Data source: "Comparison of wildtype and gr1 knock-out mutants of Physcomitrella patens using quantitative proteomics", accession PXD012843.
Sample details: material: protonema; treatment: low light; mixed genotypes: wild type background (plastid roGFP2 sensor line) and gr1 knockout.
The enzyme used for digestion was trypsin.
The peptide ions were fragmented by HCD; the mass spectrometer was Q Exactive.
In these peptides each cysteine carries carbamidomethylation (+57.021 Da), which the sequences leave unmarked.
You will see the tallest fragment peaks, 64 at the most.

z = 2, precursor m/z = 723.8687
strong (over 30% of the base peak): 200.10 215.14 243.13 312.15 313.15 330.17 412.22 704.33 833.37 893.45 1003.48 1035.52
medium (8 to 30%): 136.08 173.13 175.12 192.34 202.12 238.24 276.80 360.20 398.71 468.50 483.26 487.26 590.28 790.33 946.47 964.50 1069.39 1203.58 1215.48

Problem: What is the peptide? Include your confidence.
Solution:
1. [Acetyl]-AAQVAAPPPDSQPR (0.95)

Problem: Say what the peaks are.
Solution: 175.12 y1, 487.26 y4, 398.71 y7(2+), 893.45 y8, 964.50 y9, 1035.52 y10, 313.15 b3, 412.22 b4, 483.26 b5, 946.47 y9-18
Likely interfering peptide: LESIGLENTEANR (2+), giving 243.13 b2, 330.17 b3, 704.33 y6, 833.37 y7, 1003.48 y9